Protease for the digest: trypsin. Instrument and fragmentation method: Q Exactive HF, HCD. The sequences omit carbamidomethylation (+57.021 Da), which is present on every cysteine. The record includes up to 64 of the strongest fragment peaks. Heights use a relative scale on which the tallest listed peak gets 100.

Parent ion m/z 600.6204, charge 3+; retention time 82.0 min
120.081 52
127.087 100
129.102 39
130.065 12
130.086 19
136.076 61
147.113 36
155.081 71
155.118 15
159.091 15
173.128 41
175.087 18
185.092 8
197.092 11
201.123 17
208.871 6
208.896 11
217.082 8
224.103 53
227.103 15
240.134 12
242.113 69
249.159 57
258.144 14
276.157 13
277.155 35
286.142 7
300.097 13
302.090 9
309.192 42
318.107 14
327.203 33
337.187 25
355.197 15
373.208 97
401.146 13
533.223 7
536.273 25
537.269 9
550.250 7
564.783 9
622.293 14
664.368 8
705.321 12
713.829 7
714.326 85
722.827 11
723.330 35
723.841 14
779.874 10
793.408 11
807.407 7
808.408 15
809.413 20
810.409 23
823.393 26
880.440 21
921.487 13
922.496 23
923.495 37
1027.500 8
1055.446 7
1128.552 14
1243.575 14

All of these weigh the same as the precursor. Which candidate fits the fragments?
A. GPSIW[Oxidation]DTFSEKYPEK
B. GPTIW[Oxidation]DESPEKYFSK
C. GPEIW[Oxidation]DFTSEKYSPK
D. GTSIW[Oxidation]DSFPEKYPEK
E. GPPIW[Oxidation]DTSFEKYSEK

A - GPSIW[Oxidation]DTFSEKYPEK. b and y ions that find a matching peak: 19 for A, 3 for B, 3 for C, 7 for D and 4 for E.

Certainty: 90%
Fragment assignments: 147.113 y1, 276.157 y2, 373.208 y3, 536.273 y4, 664.368 y5, 793.408 y6, 880.440 y7, 1027.500 y8, 1128.552 y9, 564.783 y9++, 1243.575 y10, 622.293 y10++, 723.330 y11++, 779.874 y12++, 823.393 y13++, 155.081 b2, 242.113 b3, 355.197 b4, 714.326 b12++, 129.102 y1-H2O, 130.086 y1-NH3, 258.144 y2-H2O, 224.103 b3-H2O, 337.187 b4-H2O, 705.321 b12-H2O++, 127.087 a2, 327.203 a4, 173.128 SI-CO internal, 185.092 PS internal, 201.123 SI internal, 217.082 DT internal, 227.103 PE internal, 318.107 W[Oxidation]D internal, 120.081 imm. F, 136.076 imm. Y, 159.091 imm. W